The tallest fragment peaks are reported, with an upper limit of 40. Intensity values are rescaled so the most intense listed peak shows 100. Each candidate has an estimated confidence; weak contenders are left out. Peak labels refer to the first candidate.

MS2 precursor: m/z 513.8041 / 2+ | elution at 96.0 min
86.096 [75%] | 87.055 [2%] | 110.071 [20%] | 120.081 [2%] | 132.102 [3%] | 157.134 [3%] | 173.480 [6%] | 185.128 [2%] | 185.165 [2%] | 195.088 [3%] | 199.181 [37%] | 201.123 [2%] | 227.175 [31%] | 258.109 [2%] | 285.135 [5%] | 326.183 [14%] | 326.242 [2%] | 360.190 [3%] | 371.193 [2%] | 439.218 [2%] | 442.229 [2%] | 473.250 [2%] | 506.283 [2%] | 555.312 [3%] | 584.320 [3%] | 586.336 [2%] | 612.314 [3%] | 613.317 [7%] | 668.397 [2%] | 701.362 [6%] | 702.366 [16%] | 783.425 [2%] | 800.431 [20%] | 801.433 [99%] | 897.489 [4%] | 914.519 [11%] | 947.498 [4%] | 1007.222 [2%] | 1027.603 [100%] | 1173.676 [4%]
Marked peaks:
86.096  immonium L/I
110.071  immonium H
120.081  immonium F
132.102  y1
195.088  HG internal
199.181  a2
227.175  b2
285.135  FH internal
326.183  y3
326.242  b3
473.250  y4
586.336  y5
701.362  y6
800.431  y7
Best candidate: IIVDIFHGL
Reliability: very high
Chemical formula: C50H79N11O12; Monoisotopic mass: 1025.5910 Da; Precursor error: +2.6 ppm; Bonds covered: 6 of 8; Protein: Ubiquitin carboxyl-terminal hydrolase 15 (USP15, Q9Y4E8); Location: 433-441; Observed mass: 1025.594 Da

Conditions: The sample originates from Homo sapiens. Experimental condition: run type: fraction series; strain: SK-N-MC expressing HLA-A*02:01; material: cells; health: Ewing sarcoma; treatment: untreated; extract: HLA class I peptides (bb7.2 immunoprecipitation); fraction: 3. The samples were not digested with a protease. Run on Orbitrap Fusion.